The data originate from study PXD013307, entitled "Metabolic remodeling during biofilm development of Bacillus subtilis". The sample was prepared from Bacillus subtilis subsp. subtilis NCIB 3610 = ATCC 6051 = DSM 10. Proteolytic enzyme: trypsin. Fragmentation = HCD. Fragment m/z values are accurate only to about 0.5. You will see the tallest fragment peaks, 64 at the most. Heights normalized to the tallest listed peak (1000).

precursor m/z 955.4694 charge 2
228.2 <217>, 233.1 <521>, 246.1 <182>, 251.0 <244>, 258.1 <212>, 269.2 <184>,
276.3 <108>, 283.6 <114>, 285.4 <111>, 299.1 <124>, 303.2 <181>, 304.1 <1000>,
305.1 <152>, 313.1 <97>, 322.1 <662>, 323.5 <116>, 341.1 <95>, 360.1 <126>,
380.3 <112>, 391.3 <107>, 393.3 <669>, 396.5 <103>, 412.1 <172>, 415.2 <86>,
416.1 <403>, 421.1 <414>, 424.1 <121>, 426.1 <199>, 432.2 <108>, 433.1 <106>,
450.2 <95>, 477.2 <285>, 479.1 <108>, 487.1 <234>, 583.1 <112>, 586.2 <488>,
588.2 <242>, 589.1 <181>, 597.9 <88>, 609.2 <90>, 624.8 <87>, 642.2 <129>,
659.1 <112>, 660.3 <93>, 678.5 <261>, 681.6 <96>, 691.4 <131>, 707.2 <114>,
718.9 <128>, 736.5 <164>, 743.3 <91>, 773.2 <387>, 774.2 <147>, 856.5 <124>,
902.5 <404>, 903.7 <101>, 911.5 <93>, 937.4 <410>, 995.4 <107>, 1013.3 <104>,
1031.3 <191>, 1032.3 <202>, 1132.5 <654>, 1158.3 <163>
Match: YSAVQGTATEENATAIQR
Confidence: 99%
Modified residues: none
Precursor mass error: +3.4 ppm
Explained intensity: 46%
From protein: Uncharacterized ABC transporter extracellular-binding protein YurO (yurO, O32156)
Residues whose order the peaks leave open: Y1-S2, Q5-T7, A13-T14, Q17-R18
Ion assignments: 233.1 (b(2)-H2O), 251.0 (b(2)), 303.2 (y(2)), 304.1 (b(3)-H2O), 322.1 (b(3)), 416.1 (y(3)), 421.1 (b(4)), 487.1 (y(4)), 588.2 (y(5) or b(6)-H2O), 642.2 (y(6)-NH3), 659.1 (y(6)), 707.2 (b(7)), 773.2 (y(7)), 774.2 (y(7) M+1), 902.5 (y(8)), 903.7 (y(8) M+1), 1031.3 (y(9)), 1132.5 (y(10))